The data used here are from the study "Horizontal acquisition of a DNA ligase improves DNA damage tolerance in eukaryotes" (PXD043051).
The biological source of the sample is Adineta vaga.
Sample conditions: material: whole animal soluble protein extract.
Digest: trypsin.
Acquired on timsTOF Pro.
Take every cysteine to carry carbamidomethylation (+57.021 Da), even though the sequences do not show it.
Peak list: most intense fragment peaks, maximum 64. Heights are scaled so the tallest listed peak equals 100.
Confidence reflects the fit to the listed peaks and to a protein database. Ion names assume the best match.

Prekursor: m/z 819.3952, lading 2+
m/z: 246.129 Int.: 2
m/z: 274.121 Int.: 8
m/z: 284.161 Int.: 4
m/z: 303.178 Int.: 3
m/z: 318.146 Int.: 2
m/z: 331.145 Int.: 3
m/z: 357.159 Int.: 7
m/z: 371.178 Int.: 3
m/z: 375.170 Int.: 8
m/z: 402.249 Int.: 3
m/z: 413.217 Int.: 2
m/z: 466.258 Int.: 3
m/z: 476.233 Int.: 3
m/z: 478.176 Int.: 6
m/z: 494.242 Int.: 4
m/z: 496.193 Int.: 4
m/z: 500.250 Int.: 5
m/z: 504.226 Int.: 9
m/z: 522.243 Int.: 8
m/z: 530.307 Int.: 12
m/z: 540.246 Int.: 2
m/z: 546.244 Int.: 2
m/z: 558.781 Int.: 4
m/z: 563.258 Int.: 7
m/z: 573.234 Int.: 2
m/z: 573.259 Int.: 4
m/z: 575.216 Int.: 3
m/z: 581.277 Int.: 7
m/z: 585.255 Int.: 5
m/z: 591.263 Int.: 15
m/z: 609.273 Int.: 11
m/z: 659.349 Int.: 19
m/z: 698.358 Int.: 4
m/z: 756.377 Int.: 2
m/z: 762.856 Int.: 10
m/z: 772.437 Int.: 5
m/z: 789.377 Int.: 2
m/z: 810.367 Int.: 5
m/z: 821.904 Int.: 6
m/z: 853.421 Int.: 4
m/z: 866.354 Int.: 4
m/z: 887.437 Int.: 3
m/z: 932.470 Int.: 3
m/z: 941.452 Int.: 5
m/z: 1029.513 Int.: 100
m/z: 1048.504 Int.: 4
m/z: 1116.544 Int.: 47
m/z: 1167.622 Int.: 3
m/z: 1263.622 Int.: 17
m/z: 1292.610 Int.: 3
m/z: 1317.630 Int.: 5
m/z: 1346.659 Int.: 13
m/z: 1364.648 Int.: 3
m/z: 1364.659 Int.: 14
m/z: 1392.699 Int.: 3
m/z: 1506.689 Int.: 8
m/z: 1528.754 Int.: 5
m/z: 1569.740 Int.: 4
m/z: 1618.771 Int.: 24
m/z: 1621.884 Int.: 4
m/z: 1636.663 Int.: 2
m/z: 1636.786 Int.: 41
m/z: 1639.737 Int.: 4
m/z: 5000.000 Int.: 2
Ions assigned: {"y2": 303.18, "y3": 402.25, "y4": 530.31, "y5": 659.35, "y6": 772.44, "y7": 932.47, "y8": 1029.51, "y9": 1116.54, "y9^2": 558.78, "y10": 1263.62, "y11": 1364.66, "y12^2": 762.86, "b2": 274.12, "b3": 375.17, "b4": 522.24, "b5": 609.27, "b7": 866.35, "y11-H2O": 1346.66, "y12-H2O": 1506.69, "b3-H2O": 357.16, "b4-H2O": 504.23, "b5-H2O": 591.26, "b11-H2O": 1317.63, "a2": 246.13, "a4": 494.24, "a5": 581.28, "int(PCI)": 371.18}
Best hit: LCTFSPCIEQVQR (secure, 99%)
Modified residues: only the fixed ones | Formula: C69H112N20O22S2 | Monoisotopic mass: 1636.7701 Da | Mass error: +3.5 ppm | Explained intensity: 65% | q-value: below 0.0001